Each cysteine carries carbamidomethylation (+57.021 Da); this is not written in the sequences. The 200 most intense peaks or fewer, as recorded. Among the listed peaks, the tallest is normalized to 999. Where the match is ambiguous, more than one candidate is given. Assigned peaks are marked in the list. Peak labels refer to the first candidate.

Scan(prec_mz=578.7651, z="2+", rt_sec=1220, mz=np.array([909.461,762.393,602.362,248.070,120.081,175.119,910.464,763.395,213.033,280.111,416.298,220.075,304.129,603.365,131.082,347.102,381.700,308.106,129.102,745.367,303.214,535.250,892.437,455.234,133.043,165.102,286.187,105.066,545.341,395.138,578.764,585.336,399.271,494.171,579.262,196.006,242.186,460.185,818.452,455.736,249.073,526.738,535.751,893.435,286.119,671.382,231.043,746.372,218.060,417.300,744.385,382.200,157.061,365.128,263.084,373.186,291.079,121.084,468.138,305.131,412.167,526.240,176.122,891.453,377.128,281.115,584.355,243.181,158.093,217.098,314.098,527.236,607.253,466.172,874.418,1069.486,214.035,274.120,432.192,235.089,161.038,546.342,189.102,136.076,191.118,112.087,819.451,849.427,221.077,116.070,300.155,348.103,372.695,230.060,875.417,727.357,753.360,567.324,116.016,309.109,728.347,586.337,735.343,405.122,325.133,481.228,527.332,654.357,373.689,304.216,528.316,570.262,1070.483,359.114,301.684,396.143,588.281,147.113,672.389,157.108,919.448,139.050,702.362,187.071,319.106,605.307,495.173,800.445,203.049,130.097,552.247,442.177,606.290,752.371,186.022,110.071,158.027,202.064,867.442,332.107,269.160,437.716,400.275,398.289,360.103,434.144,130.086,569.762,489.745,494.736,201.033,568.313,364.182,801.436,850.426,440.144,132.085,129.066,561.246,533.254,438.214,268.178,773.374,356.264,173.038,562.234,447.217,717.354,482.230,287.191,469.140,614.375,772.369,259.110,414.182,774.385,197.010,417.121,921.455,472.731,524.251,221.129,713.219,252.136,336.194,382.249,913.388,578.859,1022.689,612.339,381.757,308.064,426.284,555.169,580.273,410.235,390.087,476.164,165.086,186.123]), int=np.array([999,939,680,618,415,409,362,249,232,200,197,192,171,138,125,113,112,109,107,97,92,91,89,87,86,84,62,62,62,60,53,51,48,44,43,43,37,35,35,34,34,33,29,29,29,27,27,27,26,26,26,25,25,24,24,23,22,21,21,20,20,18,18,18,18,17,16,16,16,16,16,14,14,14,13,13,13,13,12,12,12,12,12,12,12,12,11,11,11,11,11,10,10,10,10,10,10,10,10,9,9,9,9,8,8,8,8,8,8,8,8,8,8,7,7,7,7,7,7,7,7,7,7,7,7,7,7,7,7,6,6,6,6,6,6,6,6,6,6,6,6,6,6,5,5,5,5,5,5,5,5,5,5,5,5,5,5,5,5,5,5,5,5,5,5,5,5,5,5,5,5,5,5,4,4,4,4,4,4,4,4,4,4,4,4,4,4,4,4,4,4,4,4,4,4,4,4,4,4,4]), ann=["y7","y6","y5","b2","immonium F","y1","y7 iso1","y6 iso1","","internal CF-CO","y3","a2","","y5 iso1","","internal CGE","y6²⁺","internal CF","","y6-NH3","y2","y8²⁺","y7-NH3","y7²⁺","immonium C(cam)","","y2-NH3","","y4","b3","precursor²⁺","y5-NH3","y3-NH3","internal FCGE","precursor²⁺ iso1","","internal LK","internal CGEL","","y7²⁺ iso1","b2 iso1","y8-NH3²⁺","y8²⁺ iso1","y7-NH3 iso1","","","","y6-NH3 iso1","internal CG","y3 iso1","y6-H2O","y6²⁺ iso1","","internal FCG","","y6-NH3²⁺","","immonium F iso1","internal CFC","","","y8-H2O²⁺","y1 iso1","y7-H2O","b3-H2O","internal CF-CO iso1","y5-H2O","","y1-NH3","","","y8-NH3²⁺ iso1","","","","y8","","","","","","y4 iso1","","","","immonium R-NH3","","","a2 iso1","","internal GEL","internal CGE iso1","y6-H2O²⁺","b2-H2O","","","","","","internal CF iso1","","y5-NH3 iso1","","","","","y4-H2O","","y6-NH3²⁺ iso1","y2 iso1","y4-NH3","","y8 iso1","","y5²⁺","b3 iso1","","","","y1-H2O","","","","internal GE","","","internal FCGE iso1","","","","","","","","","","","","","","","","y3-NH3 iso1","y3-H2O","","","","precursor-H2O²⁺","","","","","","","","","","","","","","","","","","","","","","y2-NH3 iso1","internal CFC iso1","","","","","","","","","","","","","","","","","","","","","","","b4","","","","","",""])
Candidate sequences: {"SCFCGELKR": "99%"}
Modified residues: only the fixed ones
Error: -0.7 ppm
Bonds covered: 8 of 8
Neutral mass: 1155.516 Da
Order taken from the database: none

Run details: Sample details: run type: standard. Fragment ions were generated by HCD. No biological sample was used; the peptides were synthesised.